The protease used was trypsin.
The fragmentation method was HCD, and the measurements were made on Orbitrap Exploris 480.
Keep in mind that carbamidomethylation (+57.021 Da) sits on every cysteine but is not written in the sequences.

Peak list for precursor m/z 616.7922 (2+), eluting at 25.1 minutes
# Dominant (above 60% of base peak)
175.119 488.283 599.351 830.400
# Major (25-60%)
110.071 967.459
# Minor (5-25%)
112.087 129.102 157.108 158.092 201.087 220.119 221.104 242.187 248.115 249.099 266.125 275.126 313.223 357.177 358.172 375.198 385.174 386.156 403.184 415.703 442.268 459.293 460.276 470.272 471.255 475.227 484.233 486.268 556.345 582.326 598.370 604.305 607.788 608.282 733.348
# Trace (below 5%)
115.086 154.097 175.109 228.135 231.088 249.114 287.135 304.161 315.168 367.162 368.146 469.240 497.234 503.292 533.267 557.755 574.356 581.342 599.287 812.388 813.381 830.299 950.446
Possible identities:
1) QHHPEATQER | confident, 99%
PTMs: none
Chemical formula: C50H77N19O18
Explained intensity: 57%
Peptide ends: one end was not made by the enzyme
Residues the ladder does not order: Q1-H2, T7-Q8
Peak identities: H immonium 110.071; R-17 immonium 112.087; y_1-18 157.108; y_1-17 158.092; y_1 175.119; EA internal 201.087; b_2-18 248.115; b_2-17 249.099; b_2 266.125; HH internal 275.126; y_2-17 287.135; y_2 304.161; y_6-18(2+) 358.172; b_3-18 385.174; b_3-17 386.156; b_3 403.184; y_7(2+) 415.703; y_8-18(2+) 475.227; y_8(2+) 484.233; y_4 533.267; y_5 604.305; precursor-18(2+) 607.788; precursor-17(2+) 608.282; y_6 733.348; y_7-18 812.388; y_7-17 813.381; y_7 830.400; y_8 967.459